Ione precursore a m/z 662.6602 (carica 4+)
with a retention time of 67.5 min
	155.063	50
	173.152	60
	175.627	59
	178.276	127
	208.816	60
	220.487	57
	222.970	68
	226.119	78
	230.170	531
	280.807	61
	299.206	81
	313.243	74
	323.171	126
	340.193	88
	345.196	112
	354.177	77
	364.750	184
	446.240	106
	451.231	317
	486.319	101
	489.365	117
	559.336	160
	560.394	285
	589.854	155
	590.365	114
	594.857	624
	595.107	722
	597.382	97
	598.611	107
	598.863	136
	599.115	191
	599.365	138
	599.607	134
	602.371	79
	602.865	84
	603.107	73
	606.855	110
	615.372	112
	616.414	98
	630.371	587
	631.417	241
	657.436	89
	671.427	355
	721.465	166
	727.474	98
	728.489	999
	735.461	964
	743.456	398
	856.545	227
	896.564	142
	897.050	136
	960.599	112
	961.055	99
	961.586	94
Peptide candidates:
#1 [TMT6plex]-DTLALLQK[TMT6plex]QPPQQPAAK[TMT6plex]I - 99%
Formula: C112[13C]12H210N27[15N]3O32
Theoretical neutral mass: 2646.6041 Da
Mass error: +2.9 ppm
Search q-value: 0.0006
Source protein: Coiled-coil domain-containing protein 86 (CCDC86, Q9H6F5)
Residues: 343-360
Taxon: Homo sapiens
Ion assignments:
489.365,y_2
560.394,y_3
728.489,y_5
364.750,y_5²⁺
589.854,y_9²⁺
896.564,y_12²⁺
345.196,b_1
446.240,b_2
559.336,b_3
630.371,b_4
743.456,b_5
856.545,b_6
671.427,b_8²⁺
735.461,b_9²⁺
602.371,a_4
226.119,QP internal
323.171,QPP internal
354.177,PQQ internal
451.231,QPPQ internal
727.474,LQK[TMT6plex]Q internal
230.170,cleaved tag

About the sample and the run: The study covers Homo sapiens and Rattus norvegicus. Digestion protease: Arg-C. Instrument = Orbitrap Fusion Lumos; fragmentation = HCD.